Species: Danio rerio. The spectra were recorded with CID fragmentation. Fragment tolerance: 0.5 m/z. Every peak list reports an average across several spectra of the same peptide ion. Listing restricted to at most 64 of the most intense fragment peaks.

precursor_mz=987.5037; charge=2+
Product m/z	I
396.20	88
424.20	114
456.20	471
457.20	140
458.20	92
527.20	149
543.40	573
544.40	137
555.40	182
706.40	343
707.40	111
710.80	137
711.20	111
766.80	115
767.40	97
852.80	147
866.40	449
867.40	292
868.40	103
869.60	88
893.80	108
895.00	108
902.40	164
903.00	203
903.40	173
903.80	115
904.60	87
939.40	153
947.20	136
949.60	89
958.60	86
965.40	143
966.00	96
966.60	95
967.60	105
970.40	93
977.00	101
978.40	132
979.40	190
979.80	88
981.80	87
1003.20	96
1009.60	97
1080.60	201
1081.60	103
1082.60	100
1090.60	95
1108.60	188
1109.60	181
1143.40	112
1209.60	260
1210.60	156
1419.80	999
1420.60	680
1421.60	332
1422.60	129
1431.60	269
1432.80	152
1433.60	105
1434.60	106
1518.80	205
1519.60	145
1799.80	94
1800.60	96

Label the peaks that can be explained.
1419.80 y12; 543.40 y5; 456.20 y4; 866.40 y7; 706.40 y6; 867.40 y7 M+1; 1431.60 b13; 1209.60 y10; 1518.80 b14; 1080.60 y9; 1108.60 b11; 555.40 b6; 902.40 y16²⁺; 1210.60 y10 M+1; 965.40 y8; 457.20 y4 M+1; 544.40 y5 M+1; 978.40 precursor-H2O²⁺; 424.20 b5-H2O; 707.40 y6 M+1; 1081.60 y9 M+1; 1009.60 b10; 1090.60 b11-H2O; 1799.80 b17

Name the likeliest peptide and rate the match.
{"AVVGDLPIEDVC(cam)YSPALR": "99%"}

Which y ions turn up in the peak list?
y4, y5, y6, y7, y8, y9, y10, y12 and y16.